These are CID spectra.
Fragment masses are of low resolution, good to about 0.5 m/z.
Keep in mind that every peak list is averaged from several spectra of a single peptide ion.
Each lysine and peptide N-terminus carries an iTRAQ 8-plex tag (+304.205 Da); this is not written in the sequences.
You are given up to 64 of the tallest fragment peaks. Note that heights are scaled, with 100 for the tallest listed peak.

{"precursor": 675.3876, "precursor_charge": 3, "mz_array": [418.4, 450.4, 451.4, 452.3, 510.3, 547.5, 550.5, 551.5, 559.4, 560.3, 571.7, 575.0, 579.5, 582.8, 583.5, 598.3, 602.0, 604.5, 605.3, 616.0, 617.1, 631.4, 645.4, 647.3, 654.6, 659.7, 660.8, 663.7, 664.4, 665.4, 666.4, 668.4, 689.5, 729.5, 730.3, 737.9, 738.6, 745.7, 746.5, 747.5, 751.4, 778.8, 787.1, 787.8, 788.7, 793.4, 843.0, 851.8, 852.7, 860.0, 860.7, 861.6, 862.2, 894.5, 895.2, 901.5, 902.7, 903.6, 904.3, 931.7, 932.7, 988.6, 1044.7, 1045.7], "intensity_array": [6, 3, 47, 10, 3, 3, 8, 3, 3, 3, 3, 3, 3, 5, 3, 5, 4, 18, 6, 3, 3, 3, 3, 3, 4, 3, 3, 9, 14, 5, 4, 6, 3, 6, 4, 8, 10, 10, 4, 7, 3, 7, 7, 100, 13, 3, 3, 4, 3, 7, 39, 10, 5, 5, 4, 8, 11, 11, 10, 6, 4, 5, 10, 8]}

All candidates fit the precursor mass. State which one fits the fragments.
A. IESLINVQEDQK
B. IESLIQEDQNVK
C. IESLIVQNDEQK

Final answer: B, IESLIQEDQNVK. Matched b and y fragment ions: 7 for A, 9 for B and 7 for C.

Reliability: secure
Ion assignments: 451.4 y1, 550.5 y2, 664.4 y3, 582.8 y7^2, 418.4 b1, 547.5 b2, 747.5 b4, 860.7 b5, 988.6 b6, 737.9 b10^2, 787.8 b11^2, 452.3 y1 M+1, 551.5 y2 M+1, 665.4 y3 M+1, 861.6 b5 M+1